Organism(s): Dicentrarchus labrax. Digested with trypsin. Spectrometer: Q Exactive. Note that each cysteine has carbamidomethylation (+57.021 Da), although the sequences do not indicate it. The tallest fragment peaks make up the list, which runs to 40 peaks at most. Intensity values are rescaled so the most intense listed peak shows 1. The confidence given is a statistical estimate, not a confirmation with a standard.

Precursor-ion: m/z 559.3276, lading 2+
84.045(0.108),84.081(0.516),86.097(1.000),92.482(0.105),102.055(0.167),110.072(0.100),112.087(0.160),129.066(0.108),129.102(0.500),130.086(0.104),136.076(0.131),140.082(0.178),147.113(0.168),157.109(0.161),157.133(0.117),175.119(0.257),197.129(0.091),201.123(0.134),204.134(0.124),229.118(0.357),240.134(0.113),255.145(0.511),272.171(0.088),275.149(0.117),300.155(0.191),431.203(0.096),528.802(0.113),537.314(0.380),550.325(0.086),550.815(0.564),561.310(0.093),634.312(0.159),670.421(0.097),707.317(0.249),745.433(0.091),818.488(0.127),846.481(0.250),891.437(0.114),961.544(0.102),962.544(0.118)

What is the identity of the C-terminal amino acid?
Arginine, symbol R.

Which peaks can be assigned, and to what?
84.045 immonium Q-NH3 | 86.097 immonium L/I | 112.087 immonium R-NH3 | 136.076 immonium Y | 157.109 y1-H2O | 175.119 y1 | 255.145 y2-NH3 | 272.171 y2 | 431.203 b3-NH3 | 550.325 precursor-H2O++ | 550.815 precursor-NH3++ | 561.310 b4 | 670.421 y6 | 745.433 b6 | 818.488 a7 | 846.481 b7 | 961.544 y8 | 962.544 y8 isotope

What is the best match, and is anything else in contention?
RYQIIATPR
Assignment confidence: high, 99%
Close rivals: none in contention